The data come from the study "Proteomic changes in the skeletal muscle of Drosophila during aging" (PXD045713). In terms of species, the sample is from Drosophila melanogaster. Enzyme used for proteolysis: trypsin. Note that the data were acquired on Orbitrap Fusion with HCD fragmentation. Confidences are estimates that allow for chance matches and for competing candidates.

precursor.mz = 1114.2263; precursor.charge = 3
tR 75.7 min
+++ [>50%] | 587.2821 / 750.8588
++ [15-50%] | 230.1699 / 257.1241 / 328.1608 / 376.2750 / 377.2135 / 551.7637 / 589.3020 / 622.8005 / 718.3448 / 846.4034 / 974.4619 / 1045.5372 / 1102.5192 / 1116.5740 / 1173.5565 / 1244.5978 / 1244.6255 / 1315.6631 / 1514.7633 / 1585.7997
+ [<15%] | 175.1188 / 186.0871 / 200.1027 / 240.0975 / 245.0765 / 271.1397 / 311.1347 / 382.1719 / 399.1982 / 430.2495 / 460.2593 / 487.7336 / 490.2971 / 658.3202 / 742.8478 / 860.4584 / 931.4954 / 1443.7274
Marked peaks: 175.1188 y1; 186.0871 int(AN); 200.1027 int(QA); 230.1699 cleaved tag; 257.1241 int(QQ); 271.1397 int(QAA); 328.1608 int(QQA); 377.2135 y3; 399.1982 int(QQAA); 460.2593 b2; 490.2971 y4; 589.3020 b3; 718.3448 b4; 846.4034 b5; 860.4584 y7; 931.4954 y8; 974.4619 b6; 1045.5372 y9; 1102.5192 b7; 1116.5740 y10; 1173.5565 b8; 1244.5978 b9; 1244.6255 y11; 1315.6631 y12; 1443.7274 y13; 1514.7633 y14; 1585.7997 y15
Best hit: [+229.1629]-TEEEQQQAAANAAAIAAQAQANANQQLTTR (0.99)
Formula: C133[13C]4H227N44[15N]O52
Monoisotopic mass: 3339.6606 Da
Precursor mass error: -1.1 ppm
Explained intensity: 63%
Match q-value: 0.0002
Neutral mass: 3339.657 Da
Residues the ladder does not order: T1-E2, A10-I15, N24-Q26